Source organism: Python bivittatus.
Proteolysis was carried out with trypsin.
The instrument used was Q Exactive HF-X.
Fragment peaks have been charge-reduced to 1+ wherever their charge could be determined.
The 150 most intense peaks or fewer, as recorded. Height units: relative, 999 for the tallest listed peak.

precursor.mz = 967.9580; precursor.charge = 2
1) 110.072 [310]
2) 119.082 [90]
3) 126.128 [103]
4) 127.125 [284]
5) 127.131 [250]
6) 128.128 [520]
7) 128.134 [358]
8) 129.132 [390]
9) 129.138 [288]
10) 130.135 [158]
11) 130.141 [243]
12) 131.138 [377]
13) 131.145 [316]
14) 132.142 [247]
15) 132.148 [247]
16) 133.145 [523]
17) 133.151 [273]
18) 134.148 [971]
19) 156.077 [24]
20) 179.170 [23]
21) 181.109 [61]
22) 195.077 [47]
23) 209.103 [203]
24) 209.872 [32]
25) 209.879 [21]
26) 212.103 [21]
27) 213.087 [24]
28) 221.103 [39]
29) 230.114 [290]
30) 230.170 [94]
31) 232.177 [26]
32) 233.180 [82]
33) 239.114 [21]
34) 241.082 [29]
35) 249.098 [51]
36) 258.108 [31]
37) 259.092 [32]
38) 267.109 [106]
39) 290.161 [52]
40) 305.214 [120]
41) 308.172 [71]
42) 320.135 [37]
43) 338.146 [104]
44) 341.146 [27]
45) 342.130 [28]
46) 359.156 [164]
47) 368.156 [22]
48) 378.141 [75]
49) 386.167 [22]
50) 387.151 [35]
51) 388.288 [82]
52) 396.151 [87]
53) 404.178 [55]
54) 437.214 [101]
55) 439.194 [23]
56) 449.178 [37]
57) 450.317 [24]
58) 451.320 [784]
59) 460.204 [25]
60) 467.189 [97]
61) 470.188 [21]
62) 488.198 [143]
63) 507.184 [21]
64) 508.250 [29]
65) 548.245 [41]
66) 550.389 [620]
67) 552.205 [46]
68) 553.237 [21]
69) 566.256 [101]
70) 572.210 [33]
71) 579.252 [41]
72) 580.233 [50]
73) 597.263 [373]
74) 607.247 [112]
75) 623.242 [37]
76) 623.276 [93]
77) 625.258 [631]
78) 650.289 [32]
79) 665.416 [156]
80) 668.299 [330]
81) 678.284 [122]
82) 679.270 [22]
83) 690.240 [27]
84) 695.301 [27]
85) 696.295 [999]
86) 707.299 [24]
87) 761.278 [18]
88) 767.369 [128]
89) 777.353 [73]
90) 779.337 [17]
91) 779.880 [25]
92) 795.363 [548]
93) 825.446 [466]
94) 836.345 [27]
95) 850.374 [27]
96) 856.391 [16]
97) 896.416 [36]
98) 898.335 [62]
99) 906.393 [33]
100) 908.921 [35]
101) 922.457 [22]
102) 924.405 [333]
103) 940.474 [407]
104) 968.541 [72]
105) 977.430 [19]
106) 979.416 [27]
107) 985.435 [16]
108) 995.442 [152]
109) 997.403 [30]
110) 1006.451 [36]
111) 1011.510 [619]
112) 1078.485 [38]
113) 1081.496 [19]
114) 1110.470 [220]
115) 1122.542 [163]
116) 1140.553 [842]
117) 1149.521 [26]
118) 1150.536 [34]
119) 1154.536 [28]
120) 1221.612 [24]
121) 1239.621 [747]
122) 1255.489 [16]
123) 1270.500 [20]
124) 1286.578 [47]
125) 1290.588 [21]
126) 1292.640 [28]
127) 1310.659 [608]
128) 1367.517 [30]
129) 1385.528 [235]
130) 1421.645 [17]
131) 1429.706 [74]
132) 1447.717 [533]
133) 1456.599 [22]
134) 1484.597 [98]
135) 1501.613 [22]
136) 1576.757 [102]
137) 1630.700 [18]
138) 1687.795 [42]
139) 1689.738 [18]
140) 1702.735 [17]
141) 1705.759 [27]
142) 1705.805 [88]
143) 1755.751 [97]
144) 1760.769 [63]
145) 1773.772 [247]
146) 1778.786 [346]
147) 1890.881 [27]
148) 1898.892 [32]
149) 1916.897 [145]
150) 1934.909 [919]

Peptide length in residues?
Number of residues: 14.

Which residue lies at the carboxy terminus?
Lysine (K)

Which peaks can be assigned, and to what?
y1 +K(+304.21) (451.320), y2 +V (550.389), y3 +D (665.416), y4 +C(+57.02) (825.446), y5 +D (940.474), y6 +A (1011.510), y7 +E (1140.553), y8 +V (1239.621), y9 +A (1310.659), y10 +H (1447.717), y11 +E (1576.757), y12 +E (1705.805), b2 +TQ (230.114), b3 +E (359.156), b4 +E (488.198), b5 +H (625.258), b6 +A (696.295), b7 +V (795.363), b8 +E (924.405), b9 +A (995.442), b10 +D (1110.470), b11 +C(+57.02) (1270.500), b12 +D (1385.528), b13 +V (1484.597), y5-H2O (922.457), y7-H2O (1122.542), y8-H2O (1221.612), y9-H2O (1292.640), y10-H2O (1429.706), y11-H2O^2 (779.880), y12-H2O (1687.795), y13-NH3^2 (908.921), b2-H2O (212.103), b2-NH3 (213.087), b3-H2O (341.146), b3-NH3 (342.130), b4-H2O (470.188), b5-H2O (607.247), b6-H2O (678.284), b6-NH3 (679.270), b7-H2O (777.353), b8-H2O (906.393), b9-H2O (977.430), b12-H2O (1367.517), a4 (460.204), a5 (597.263), a6 (668.299), a7 (767.369), a8 (896.416), a13 (1456.599), p (1934.909), HA-CO internal (181.109), HA internal (209.103), EH-CO internal (239.114), EE-H2O internal (241.082), EH-H2O internal (249.098), QE internal (258.108), EE internal (259.092), EH internal (267.109), HAV internal (308.172), EHA-H2O internal (320.135), EHA internal (338.146), EEH-H2O internal (378.141), QEE internal (387.151), EEH internal (396.151), EHAV internal (437.214), EEHA internal (467.189), imm(H) (110.072), tag ion (305.214), tag reporter (126.128), tag reporter (127.125), tag reporter (127.131), tag reporter (128.128), tag reporter (128.134), tag reporter (129.132), tag reporter (129.138), tag reporter (130.135), tag reporter (130.141), tag reporter (131.138), tag reporter (131.145), tag reporter (132.142), tag reporter (132.148), tag reporter (133.145), tag reporter (133.151), tag reporter (134.148)

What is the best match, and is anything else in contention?
TQEEHAVEADC(+57.02)DVK(+304.21)
Probability correct: 99%

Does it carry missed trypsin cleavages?
Missed sites: 0.

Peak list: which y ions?
y1, y2, y3, y4, y5, y6, y7, y8, y9, y10, y11 and y12.

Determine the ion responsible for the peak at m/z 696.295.
m/z 696.295 represents b6, namely the first 6 residues (TQEEHA), charge 1+.